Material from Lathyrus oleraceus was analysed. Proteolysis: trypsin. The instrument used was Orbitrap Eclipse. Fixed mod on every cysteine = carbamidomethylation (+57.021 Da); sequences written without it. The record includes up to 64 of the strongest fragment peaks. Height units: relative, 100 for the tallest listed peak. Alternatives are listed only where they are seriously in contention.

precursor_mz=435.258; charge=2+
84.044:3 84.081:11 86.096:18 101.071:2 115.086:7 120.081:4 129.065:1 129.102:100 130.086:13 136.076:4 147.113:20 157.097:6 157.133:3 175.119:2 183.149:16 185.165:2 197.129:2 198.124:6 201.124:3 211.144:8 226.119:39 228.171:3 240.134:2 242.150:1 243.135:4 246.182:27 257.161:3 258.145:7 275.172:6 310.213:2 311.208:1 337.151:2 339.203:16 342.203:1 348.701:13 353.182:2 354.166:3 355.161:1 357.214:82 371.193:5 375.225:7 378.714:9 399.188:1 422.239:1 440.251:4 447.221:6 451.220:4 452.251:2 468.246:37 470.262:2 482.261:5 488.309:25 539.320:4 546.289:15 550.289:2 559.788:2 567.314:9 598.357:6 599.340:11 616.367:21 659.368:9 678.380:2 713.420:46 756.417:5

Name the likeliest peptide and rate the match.
LPIVGDQK (good)

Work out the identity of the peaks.
imm(Q-NH3) = 84.044 | imm(K-NH3) = 84.081 | imm(L/I) = 86.096 | imm(Q) = 101.071 | y1-H2O = 129.102 | y1-NH3 = 130.086 | y1 = 147.113 | a2 = 183.149 | b2 = 211.144 | y2-H2O = 257.161 | y2-NH3 = 258.145 | y2 = 275.172 | y7^2 = 378.714 | y4 = 447.221 | y5 = 546.289 | y6 = 659.368 | y7 = 756.417
Looks chimeric with: GVPQIEVK [z=2] - b2 = 157.097 | y2 = 246.182 | y3 = 375.225 | y4 = 488.309 | y5 = 616.367 | y6 = 713.420